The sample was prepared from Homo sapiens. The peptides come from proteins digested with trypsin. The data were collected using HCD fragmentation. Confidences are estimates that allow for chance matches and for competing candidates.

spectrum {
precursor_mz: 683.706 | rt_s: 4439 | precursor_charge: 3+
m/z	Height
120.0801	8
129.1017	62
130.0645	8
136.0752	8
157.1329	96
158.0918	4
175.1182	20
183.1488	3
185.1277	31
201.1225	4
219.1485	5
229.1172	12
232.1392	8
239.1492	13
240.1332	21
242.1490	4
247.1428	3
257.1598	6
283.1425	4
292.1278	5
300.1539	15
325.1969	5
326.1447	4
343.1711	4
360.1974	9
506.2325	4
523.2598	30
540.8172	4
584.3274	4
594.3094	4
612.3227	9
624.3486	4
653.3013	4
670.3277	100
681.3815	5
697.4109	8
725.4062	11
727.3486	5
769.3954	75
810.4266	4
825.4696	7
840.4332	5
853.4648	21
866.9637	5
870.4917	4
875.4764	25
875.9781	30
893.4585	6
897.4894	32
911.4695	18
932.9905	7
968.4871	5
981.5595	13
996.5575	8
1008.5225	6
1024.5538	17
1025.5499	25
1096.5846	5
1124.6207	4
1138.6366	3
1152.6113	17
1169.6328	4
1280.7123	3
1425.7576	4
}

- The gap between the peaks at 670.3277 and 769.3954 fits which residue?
  Measured gap 99.0677 versus residue mass 99.0684: a match to valine (V).

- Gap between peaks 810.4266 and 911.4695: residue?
  The spacing of 101.0429 matches threonine (T), whose residue mass is 101.0477.

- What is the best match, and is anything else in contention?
  ALDPARWTIQKVFYQGR (0.99)

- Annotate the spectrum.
  175.1182 y1; 232.1392 y2; 360.1974 y3; 523.2598 y4; 670.3277 y5; 769.3954 y6; 897.4894 y7; 1025.5499 y8; 1138.6366 y9; 1425.7576 y11; 875.4764 y14(2+); 932.9905 y15(2+); 185.1277 b2; 300.1539 b3; 624.3486 b6; 810.4266 b7; 911.4695 b8; 1024.5538 b9; 1152.6113 b10; 1280.7123 b11; 158.0918 y1-NH3; 343.1711 y3-NH3; 506.2325 y4-NH3; 653.3013 y5-NH3; 1008.5225 y8-NH3; 866.9637 y14-NH3(2+); 893.4585 b8-H2O; 681.3815 b12-H2O(2+); 157.1329 a2; 996.5575 a9; 1124.6207 a10; 201.1225 internal LD-CO; 219.1485 internal VF-CO; 229.1172 internal LD; 242.1490 internal IQ; 247.1428 internal VF; 257.1598 internal QK; 292.1278 internal YQ; 325.1969 internal PAR; 612.3227 internal PARWT; 725.4062 internal PARWTI; 120.0801 imm. F; 136.0752 imm. Y; 875.9781 y14(2+) iso1

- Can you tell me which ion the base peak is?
  m/z 670.3277 = y5; the last 5 residues (FYQGR), charge 1+.